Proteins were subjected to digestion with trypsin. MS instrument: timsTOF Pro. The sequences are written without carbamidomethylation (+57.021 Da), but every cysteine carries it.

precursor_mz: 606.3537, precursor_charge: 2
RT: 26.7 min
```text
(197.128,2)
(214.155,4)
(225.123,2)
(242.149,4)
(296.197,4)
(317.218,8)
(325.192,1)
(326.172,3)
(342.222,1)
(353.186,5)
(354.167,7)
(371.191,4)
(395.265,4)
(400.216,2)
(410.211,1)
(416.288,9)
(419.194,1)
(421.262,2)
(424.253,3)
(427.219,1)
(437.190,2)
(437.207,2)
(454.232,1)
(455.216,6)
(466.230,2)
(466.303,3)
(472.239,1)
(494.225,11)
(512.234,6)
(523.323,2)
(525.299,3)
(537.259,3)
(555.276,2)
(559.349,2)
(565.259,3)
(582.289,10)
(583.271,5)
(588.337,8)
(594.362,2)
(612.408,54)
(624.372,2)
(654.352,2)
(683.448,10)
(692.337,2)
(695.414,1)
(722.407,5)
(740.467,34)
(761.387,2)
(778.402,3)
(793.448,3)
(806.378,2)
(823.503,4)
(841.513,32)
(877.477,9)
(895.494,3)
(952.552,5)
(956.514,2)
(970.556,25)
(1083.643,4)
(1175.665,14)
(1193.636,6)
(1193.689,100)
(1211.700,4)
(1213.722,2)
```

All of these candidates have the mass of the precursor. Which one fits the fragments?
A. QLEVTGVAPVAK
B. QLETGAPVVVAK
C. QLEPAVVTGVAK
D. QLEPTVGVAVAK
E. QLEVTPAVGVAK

Candidate B. Matched ions (b and y): 8 for A, 14 for B, 8 for C, 8 for D and 8 for E.

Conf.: very strong, 99%
Matched peaks:
m/z 197.128: PV internal
m/z 214.155: a2
m/z 225.123: b2-17
m/z 242.149: b2
m/z 296.197: PVV internal
m/z 317.218: y3
m/z 342.222: y7^2
m/z 353.186: b3-18
m/z 354.167: b3-17
m/z 371.191: b3
m/z 395.265: PVVV internal
m/z 416.288: y4
m/z 421.262: y9^2
m/z 454.232: b4-18
m/z 455.216: b4-17
m/z 466.303: PVVVA internal
m/z 472.239: b4
m/z 512.234: b5-17
m/z 582.289: b6-18
m/z 583.271: b6-17
m/z 612.408: y6
m/z 683.448: y7
m/z 740.467: y8
m/z 778.402: b8-18
m/z 823.503: y9-18
m/z 841.513: y9
m/z 877.477: b9-18
m/z 895.494: b9
m/z 952.552: y10-18
m/z 970.556: y10
m/z 1083.643: y11
m/z 1211.700: parent